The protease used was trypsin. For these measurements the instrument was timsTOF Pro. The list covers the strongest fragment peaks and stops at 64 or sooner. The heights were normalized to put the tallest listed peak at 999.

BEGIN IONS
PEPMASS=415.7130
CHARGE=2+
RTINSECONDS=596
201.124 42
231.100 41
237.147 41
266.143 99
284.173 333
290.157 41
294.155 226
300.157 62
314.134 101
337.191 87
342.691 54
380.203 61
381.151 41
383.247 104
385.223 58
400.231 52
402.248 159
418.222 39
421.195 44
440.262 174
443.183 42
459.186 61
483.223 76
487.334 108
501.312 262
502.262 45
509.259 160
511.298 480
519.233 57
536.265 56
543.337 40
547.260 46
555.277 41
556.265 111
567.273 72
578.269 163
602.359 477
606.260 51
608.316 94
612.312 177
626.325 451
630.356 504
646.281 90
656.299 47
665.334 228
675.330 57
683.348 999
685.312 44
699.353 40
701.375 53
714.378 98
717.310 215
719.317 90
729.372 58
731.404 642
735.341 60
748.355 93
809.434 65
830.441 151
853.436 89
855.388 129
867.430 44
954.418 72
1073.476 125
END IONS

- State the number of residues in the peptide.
  8 residues in total.

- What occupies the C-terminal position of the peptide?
  Lysine [K].

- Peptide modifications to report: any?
  None to report.

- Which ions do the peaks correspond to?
  284.17 (y2+), 294.16 (internal GVH), 383.25 (y3+), 440.26 (y4+), 511.30 (y5+), 547.26 (b6+), 608.32 (y6-H2O+), 626.33 (y6+), 665.33 (y7-H2O+), 683.35 (y7+)

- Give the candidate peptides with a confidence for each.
  FGDAGVHK
Reliability: confident, 99%
Alternatives: n/a

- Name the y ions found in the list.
  y2, y3, y4, y5, y6 and y7.

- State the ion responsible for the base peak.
  For m/z 683.348, the assignment is y7+: the last 7 residues (GDAGVHK), charge 1+.